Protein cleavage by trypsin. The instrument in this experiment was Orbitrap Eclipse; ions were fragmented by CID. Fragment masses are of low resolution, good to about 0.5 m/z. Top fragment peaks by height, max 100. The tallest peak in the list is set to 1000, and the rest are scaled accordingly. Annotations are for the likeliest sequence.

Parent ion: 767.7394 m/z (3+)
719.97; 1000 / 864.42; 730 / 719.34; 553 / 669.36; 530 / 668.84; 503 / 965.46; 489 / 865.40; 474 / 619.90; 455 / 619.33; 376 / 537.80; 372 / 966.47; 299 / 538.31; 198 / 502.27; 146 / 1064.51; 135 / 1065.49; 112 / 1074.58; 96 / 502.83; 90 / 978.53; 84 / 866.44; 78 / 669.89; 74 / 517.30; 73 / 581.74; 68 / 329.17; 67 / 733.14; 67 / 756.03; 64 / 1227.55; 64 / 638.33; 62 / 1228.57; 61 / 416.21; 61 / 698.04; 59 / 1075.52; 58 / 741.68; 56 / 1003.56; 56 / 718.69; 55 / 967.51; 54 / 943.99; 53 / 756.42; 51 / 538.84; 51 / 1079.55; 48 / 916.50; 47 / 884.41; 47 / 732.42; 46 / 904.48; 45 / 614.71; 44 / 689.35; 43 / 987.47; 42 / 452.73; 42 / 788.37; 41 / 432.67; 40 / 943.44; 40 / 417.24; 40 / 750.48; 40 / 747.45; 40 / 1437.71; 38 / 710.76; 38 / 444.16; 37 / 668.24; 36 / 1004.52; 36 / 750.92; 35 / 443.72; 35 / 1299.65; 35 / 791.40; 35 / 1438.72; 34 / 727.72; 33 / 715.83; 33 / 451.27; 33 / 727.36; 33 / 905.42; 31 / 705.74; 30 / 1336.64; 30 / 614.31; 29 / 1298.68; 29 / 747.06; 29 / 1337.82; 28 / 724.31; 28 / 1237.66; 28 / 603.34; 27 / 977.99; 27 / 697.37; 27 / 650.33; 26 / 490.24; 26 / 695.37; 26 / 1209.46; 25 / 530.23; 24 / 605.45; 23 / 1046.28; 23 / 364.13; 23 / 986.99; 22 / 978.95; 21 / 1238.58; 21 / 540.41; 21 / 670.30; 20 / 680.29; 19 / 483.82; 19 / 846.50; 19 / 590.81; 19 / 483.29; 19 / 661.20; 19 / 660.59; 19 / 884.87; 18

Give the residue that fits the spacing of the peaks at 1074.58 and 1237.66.
It works out to 163.08, which fits tyrosine (Y) (residue mass 163.06).

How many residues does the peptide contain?
19 residues long.

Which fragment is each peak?
y3+ 329.17, y4+ 416.21, y5+ 517.30, y6+ 680.29, y8+ 864.42, y9+ 965.46, y10+ 1064.51, y11+ 1227.55, y11++ 614.31, y12+ 1298.68, y14++ 756.03, b5+ 791.40, b6+ 904.48, b7+ 1003.56, b7++ 502.27, b8+ 1074.58, b8++ 537.80, b9+ 1237.66, b10+ 1336.64, b10++ 669.36, b11+ 1437.71, b11++ 719.34, b15++ 943.44, b16++ 986.99, a3+ or b9++ 619.33, y8+ isotope 865.40, b6+ isotope 905.42, y9+ isotope 966.47, b7+ isotope 1004.52, y10+ isotope 1065.49, b8+ isotope 1075.52, y11+ isotope 1228.57, b9+ isotope 1238.58, b10+ isotope 1337.82, b11+ isotope 1438.72

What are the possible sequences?
  [+304.2071]-VENGSLVAYVTPSYTSPGR (very strong, 99%)

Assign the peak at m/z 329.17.
m/z 329.17 is y3+: the last 3 residues (PGR), charge 1+.

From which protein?
Pyrrolo-quinoline quinone repeat domain-containing protein (KY5_3346c, A0A291QA89), residues 512 to 530.

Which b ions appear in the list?
b5, b6, b7, b8, b9, b10, b11, b15 and b16.